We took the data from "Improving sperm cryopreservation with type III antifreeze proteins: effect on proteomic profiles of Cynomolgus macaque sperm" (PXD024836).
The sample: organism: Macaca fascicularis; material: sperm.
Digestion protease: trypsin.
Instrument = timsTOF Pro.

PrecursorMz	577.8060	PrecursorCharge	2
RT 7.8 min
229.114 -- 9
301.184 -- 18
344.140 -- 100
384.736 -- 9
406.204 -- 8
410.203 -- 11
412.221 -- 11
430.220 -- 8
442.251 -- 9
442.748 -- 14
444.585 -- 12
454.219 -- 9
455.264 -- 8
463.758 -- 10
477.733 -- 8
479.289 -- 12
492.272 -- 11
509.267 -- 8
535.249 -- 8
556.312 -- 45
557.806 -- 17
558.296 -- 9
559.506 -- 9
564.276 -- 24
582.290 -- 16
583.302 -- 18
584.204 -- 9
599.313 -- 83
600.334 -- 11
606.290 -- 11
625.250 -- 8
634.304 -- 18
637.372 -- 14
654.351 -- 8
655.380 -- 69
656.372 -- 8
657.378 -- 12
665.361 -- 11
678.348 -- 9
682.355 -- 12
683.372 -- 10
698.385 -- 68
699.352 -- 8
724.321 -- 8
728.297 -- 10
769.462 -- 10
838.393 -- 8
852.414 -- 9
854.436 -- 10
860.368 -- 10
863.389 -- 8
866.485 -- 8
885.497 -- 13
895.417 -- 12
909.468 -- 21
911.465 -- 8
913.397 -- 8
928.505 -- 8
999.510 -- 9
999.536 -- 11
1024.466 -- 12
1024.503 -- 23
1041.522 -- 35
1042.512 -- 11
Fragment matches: {"b2": 229.114, "y2-NH3": 301.184, "b3": 344.140, "b8-H2O^2": 410.203, "y3": 455.264, "y8^2": 463.758, "y5-NH3": 582.290, "y5": 599.313, "y6": 698.385, "y8-NH3": 909.468, "y9-NH3": 1024.503, "y9": 1041.522}
Best candidate: IDDIVSGHK[+43.0058]K 80% or IDDIVSGHKK[+43.0058] 5%